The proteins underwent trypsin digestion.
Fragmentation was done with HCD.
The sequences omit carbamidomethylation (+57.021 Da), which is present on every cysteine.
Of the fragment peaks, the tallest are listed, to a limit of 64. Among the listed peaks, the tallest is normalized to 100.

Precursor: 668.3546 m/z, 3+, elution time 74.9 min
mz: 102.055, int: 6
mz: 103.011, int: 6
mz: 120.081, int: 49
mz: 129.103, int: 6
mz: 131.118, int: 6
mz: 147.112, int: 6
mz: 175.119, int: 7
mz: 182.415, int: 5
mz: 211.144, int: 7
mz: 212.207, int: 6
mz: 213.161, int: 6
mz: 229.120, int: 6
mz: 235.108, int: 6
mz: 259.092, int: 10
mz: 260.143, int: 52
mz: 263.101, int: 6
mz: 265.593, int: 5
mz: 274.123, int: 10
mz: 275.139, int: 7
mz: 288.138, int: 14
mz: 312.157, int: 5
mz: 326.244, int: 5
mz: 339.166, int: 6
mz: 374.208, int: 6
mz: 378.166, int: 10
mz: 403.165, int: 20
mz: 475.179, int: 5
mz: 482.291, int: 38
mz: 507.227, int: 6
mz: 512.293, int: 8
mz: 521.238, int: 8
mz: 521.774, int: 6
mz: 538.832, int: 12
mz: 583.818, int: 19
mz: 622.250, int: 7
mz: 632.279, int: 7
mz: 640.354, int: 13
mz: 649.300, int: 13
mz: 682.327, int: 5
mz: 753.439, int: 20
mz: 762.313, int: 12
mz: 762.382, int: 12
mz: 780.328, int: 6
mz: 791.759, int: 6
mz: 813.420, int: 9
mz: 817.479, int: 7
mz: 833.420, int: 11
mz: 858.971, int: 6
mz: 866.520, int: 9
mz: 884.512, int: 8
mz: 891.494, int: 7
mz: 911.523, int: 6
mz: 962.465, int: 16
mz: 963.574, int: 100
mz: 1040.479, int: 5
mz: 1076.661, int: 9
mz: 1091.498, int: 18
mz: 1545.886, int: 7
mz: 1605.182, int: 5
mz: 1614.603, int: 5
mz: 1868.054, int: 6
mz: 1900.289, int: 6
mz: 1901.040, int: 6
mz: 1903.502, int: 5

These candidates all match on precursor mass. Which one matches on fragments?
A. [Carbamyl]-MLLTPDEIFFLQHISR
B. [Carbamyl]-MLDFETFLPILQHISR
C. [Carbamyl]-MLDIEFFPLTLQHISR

Best fit: B

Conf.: secure
Peak labels: 102.055: Imm-E, 120.081: Imm-F, 175.119: y(1), 211.144: LP internal, 229.120: LD internal, 235.108: DF-CO internal, 260.143: a(2), 263.101: DF internal, 288.138: b(2), 378.166: FET internal, 403.165: b(3), 482.291: y(8) 2+, 512.293: y(4), 538.832: y(9) 2+, 640.354: y(5), 753.439: y(6), 762.313: b(6)-H2O, 780.328: b(6), 866.520: y(7), 963.574: y(8), 1040.479: b(8), 1076.661: y(9)